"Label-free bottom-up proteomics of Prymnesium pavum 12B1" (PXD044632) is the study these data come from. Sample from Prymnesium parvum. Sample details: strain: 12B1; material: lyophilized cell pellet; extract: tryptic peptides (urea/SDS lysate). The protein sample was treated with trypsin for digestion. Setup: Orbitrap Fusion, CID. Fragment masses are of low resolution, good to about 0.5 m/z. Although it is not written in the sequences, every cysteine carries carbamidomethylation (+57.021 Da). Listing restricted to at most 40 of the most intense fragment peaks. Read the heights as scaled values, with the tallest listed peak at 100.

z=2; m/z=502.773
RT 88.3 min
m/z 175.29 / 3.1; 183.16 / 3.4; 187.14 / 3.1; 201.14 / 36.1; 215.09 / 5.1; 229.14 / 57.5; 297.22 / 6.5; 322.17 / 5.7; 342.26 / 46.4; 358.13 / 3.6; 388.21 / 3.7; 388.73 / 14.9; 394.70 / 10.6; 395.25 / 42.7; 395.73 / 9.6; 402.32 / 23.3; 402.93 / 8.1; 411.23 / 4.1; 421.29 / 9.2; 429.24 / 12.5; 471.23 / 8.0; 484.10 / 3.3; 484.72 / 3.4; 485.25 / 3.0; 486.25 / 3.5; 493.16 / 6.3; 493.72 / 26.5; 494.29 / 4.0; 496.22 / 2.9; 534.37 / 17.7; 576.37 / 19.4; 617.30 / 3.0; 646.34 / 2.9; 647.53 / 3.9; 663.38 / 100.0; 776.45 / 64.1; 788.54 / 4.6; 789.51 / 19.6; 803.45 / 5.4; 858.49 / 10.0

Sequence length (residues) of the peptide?
9 residues in total.

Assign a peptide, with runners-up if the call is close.
  DLISGMLQK (confidence 99%)

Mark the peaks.
663.38: y_6, 776.45: y_7, 229.14: b_2, 342.26: b_3, 201.14: a_2, 493.72: precursor-H2O++, 576.37: y_5, 388.73: y_7++, 429.24: b_4, 858.49: b_8, 411.23: b_4-H2O, 388.21: y_3, 486.25: b_5, 617.30: b_6, 646.34: y_6-NH3